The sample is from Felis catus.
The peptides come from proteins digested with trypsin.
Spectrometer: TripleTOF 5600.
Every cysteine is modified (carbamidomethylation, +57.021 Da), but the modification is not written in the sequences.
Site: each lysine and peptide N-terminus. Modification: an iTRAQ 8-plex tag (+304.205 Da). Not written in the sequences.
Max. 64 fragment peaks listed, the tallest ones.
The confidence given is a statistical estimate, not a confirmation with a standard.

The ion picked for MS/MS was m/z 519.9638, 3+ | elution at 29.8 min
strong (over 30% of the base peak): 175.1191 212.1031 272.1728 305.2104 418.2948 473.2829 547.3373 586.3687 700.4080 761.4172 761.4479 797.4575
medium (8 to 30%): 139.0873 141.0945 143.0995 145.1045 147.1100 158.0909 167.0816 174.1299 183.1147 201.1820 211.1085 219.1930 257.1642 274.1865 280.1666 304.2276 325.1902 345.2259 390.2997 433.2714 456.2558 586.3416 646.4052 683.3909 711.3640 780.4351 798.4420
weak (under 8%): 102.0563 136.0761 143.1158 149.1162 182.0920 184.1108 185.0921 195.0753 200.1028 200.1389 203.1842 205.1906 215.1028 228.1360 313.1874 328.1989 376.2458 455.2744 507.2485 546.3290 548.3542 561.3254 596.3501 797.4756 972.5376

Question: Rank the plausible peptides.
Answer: LEVDPNIQAVR, 99%

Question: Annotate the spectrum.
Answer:
547.3373 b2
797.4575 y7
418.2948 b1
473.2829 y4
586.3687 y5
175.1191 y1
700.4080 y6
305.2104 intact tag
212.1031 int PN
345.2259 y3
780.4351 y7-NH3
646.4052 b3
456.2558 y4-NH3
390.2997 a1
683.3909 y6-NH3
158.0909 y1-NH3
274.1865 y2
257.1642 y2-NH3
215.1028 int VD
972.5376 b6
102.0563 imm E
455.2744 y4-H2O
200.1389 int NI-CO
200.1028 int QA
313.1874 int IQA
328.1989 y3-NH3
228.1360 int NI

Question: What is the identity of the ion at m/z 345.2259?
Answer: m/z 345.2259 = y3; the last 3 residues (AVR), charge 1+.

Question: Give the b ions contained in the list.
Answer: b1, b2, b3 and b6.

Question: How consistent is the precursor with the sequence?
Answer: Using the theoretical m/z of 519.9682, one obtains an error of -8.6 ppm.